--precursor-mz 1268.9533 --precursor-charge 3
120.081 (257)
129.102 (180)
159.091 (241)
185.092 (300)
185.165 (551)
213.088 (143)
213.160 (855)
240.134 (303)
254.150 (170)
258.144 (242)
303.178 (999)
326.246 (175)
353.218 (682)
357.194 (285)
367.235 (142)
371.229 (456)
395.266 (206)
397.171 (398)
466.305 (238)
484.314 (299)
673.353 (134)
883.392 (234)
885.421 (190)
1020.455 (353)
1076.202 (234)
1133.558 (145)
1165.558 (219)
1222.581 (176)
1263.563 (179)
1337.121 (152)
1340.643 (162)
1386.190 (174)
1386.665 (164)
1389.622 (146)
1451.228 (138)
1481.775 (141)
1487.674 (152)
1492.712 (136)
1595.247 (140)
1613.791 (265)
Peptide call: GIWIFGTSDKGDRGLYETDFTGPAALVMGAEGEGMR
ID confidence: uncertain
Other contenders: n/a
Observed mass: 3803.838 Da
Peak labels:
immonium F 120.081
immonium W 159.091
b3 357.194

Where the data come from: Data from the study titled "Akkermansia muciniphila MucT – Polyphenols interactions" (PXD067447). Taxon: Akkermansia muciniphila ATCC BAA-835. Recorded for this sample: strain: MucT (ATCC BAA-835); material: cells; medium: basal medium; treatment: vehicle control; time: 21 h. Proteolysis: trypsin. Instrument: Orbitrap Exploris 480; fragmentation: HCD.